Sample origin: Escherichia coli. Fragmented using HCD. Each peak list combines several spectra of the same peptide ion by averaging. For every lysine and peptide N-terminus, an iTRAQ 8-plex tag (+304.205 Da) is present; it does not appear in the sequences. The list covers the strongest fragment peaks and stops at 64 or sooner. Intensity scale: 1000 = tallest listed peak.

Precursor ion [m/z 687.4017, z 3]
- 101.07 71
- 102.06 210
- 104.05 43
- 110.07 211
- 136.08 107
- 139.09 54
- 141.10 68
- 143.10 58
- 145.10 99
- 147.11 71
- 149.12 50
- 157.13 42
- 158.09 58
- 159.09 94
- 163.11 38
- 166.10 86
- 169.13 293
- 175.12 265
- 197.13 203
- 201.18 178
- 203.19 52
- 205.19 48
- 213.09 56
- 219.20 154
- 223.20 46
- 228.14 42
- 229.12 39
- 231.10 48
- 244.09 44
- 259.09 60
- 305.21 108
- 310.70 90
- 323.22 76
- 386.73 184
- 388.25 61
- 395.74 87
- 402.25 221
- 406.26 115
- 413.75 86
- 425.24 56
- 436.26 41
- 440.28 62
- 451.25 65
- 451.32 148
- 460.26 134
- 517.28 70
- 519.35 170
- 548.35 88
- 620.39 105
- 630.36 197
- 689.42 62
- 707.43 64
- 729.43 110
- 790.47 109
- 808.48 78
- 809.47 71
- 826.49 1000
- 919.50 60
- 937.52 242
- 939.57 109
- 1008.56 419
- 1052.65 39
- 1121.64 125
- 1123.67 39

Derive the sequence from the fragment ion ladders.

The neutral mass calculated from the precursor m/z 687.4017 and charge 3+ is 2059.183 Da.

Series: y; read from: C-terminus; start: water plus a proton (19.018):
y1 175.12: +156.10 = R
y3 402.25: +227.13 = a gap that could be A + R, or L/I + N, or Q + V
y4 517.28: +115.03 = D
y5 630.36: +113.08 = L/I
y6 729.43: +99.07 = V
y7 826.49: +97.06 = P
y8 939.57: +113.08 = L/I
y9 1052.65: +113.08 = L/I
From the last y ion to the whole peptide (MH+): 1007.54 = a stretch that the mass alone does not identify

b series, read from the N-terminus, starting from a proton (1.007):
b1 406.26: +405.25 = T with the terminal +304.21
b2 519.35: +113.09 = L/I
b3 620.39: +101.04 = T
b4 707.43: +87.04 = S
b5 808.48: +101.05 = T
b6 937.52: +129.04 = E
b7 1008.56: +71.04 = A
b8 1121.64: +113.08 = L/I

Combined: TLTSTEALLPVLD[227.13]R. These steps give only the mass of each gap. Each L may be isoleucine.

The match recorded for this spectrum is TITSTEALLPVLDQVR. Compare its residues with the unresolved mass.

Gap 227.13 -> QV (227.127)
Peptide mass: 2059.183 Da (calculated).

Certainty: very strong
Peak identities:
826.49  y7
1008.56  b7
169.13  PV-CO internal
175.12  y1
937.52  b6
402.25  y3
102.06  E immonium
197.13  PV internal
630.36  y5
519.35  b2
1121.64  b8
406.26  b1
729.43  y6
939.57  y8
790.47  b5-H2O
305.21  whole tag
620.39  b3
413.75  y7^2
808.48  b5
809.47  y7-NH3
101.07  Q immonium
517.28  y4
707.43  b4
689.42  b4-H2O
158.09  y1-NH3
213.09  TE-H2O internal
425.24  PVLD internal
231.10  TE internal
244.09  DQ internal
228.14  QV internal
1052.65  y9
229.12  LD internal